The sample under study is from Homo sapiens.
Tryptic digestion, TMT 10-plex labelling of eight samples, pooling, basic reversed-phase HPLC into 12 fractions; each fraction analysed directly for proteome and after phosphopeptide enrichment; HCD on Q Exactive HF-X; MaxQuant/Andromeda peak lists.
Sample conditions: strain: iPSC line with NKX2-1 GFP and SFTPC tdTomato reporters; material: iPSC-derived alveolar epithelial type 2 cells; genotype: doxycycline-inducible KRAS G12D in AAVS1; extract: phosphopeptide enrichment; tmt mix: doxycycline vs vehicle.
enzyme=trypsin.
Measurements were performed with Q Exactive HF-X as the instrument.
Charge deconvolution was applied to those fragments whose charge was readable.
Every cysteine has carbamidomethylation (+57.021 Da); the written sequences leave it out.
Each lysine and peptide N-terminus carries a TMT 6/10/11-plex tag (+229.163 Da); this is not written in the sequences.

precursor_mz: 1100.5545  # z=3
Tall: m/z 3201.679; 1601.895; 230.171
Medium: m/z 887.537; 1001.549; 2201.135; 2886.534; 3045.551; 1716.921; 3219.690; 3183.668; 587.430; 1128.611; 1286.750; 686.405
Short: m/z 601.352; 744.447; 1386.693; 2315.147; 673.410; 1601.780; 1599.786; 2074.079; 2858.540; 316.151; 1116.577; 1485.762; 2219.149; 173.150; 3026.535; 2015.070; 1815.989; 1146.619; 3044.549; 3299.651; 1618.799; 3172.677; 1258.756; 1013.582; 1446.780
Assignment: KGAGDGS(ph)DEEVDGKADGAEAKPAE
ID confidence: almost certain
Other possibilities: none found
Modified residues: phosphorylation on S7
Elemental formula: C124[13C]16H228N31[15N]4O53P
Monoisotopic mass: 3298.6378 Da
Matched intensity: 60%
Cleavages seen: 11 of 23
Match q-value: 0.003
From protein: Myosin-9 (MYH9, P35579)
Position in protein: 1937-1960
Order not fixed by the main ion series: G2-D5, G6-D8, G13-A15, G17-E19, P22-E24
Peaks accounted for:
tag ion 230.171
y3 316.151
b1 587.430
internal DGKA 601.352
y4 673.410
y5 744.447
b5 887.537
y8 1001.549
b7-98 1013.582
y9 1116.577
b8-98 1128.611
b10-98 1386.693
b11-98 1485.762
y12 1601.895
y13 1716.921
y14 1815.989
b14-98 2015.070
y16 2074.079
b16-98 2201.135
y19-98 2315.147
b21-98 2886.534
p 3299.651